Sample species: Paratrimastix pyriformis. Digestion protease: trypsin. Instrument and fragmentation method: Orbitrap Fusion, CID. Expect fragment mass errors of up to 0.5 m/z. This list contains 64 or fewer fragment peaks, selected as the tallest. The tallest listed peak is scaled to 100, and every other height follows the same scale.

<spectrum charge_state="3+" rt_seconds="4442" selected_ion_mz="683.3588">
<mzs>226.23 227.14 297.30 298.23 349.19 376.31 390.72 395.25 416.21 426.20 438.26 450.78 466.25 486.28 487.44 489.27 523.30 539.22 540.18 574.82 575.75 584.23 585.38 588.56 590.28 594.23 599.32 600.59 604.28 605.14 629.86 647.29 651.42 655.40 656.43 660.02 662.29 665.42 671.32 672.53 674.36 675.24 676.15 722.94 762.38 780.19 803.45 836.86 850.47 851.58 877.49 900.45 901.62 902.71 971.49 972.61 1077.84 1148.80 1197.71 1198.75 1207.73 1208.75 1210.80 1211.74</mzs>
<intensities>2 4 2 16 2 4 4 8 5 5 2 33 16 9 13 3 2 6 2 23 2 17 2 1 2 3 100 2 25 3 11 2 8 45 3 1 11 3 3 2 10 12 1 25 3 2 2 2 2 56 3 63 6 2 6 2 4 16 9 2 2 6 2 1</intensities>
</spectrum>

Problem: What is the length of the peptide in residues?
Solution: Its length is 19 residues.

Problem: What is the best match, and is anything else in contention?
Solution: (+229.16)-GEAPVPAPEAPQAPASSSR
Probability correct: 99%

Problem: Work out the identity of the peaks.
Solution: 599.32 (y12++), 900.45 (y9+), 851.58 (b7+), 655.40 (a5+), 450.78 (y9++), 722.94 (b13++), 604.28 (y6+), 574.82 (b10++), 584.23 (b4+), 1148.80 (b10+), 487.44 (b3+), 675.24 (y7+), 674.36 (y14-H2O++), 1197.71 (y12+), 486.28 (y10++), 539.22 (b9++), 901.62 (y9+ 13C), 971.49 (y10+), 416.21 (b2+), 665.42 (b5-H2O+), 489.27 (y5-H2O+), 605.14 (y6+ 13C), 349.19 (y3+), 803.45 (y8+), 850.47 (b16++), 972.61 (y10+ 13C), 1198.75 (y12+ 13C), 585.38 (b4+ 13C), 676.15 (y7+ 13C)

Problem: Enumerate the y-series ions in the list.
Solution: y3, y6, y7, y8, y9, y10 and y12.

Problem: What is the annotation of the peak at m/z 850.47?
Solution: The peak at m/z 850.47 comes from b16++, that is, the first 16 residues (GEAPVPAPEAPQAPAS), charge 2+.

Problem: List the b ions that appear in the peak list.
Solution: b2, b3, b4, b7, b9, b10, b13 and b16.